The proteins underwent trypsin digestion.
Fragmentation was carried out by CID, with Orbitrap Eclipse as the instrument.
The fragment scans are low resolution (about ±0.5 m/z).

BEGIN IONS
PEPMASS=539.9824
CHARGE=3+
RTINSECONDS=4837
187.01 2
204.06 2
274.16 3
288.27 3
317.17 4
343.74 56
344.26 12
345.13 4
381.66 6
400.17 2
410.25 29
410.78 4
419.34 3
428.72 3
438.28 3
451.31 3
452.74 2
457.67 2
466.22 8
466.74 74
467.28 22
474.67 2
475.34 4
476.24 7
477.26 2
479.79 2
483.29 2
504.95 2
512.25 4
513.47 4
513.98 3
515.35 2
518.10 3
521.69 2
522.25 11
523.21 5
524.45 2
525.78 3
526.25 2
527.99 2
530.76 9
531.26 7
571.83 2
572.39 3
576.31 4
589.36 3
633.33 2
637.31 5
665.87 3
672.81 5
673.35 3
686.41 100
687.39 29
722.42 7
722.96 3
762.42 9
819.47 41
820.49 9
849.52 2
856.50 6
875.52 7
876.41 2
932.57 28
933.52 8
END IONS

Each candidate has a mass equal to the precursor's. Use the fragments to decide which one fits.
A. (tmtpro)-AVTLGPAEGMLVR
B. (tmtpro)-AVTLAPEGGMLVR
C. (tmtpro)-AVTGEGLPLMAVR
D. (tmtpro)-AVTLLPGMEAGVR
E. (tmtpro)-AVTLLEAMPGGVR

Candidate C, (tmtpro)-AVTGEGLPLMAVR.

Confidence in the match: high, 99%
Fragment ions: y2 274.16, y6^2+ 343.74, b6^2+ 410.25, y8^2+ 428.72, b7^2+ 466.74, b2 475.34, y4 476.24, y4 13C 477.26, b8^2+ 515.35, y10^2+ 522.25, b3 576.31, y5 589.36, b10^2+ 637.31, y6 686.41, y6 13C 687.39, b12^2+ 722.42, b5 762.42, b6 819.47, b6 13C 820.49, y8 856.50, b7 932.57, b7 13C 933.52